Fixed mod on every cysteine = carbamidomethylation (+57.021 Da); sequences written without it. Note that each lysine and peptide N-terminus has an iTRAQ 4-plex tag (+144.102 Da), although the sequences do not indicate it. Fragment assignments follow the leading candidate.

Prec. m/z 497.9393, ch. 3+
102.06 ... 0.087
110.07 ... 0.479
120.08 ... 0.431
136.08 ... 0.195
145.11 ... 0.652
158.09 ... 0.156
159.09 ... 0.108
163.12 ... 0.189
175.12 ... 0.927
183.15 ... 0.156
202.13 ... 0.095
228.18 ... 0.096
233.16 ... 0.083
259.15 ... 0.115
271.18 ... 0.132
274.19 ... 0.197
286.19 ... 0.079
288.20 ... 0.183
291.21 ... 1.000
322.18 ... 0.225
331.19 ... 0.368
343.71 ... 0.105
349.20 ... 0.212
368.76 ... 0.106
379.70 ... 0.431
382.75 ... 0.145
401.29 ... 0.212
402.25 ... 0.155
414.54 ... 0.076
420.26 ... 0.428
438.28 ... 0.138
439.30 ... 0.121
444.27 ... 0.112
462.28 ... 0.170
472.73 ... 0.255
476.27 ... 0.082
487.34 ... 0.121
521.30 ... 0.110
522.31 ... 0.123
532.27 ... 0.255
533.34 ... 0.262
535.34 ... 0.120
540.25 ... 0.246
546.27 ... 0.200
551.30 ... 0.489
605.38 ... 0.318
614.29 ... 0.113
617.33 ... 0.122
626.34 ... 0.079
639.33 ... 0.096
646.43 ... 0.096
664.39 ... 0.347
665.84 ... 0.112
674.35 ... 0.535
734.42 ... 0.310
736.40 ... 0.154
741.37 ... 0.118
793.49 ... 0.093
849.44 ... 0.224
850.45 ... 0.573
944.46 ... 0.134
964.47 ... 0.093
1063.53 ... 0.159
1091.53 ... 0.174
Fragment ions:
m/z 175.12: y1 +R
m/z 288.20: y2 +I
m/z 401.29: y3 +I
m/z 605.38: y5 +GF
m/z 734.42: y6 +E
m/z 964.47: y8 +DD
m/z 617.33: y10++ +LR
m/z 259.15: b1 +N
m/z 322.18: b4++ +LRD
m/z 379.70: b5++ +D
m/z 944.46: b7 +EG
m/z 472.73: b7++
m/z 1091.53: b8 +F
m/z 546.27: b8++
m/z 158.09: y1-NH3
m/z 271.18: y2-NH3
m/z 626.34: b4-NH3
m/z 741.37: b5-NH3
m/z 1063.53: a8
m/z 102.06: imm(E)
m/z 120.08: imm(F)
m/z 145.11: cleaved tag
Best match: NLRDDEGFIIR (confidence 99%)
Chemical formula: C62[13C]3H106N19[15N]O20 | Calculated mass: 1490.7963 Da | Share of listed intensity explained: 38% | Precursor neutral mass: 1490.796 Da | Order not fixed by the main ion series: L2-R3

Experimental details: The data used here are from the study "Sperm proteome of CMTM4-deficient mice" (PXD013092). Material from Mus musculus was analysed. Sample conditions: material: sperm; itraq mix: Cmtm4 knockout and wild type. Proteolytic enzyme: trypsin. Measurements were performed with Q Exactive as the instrument.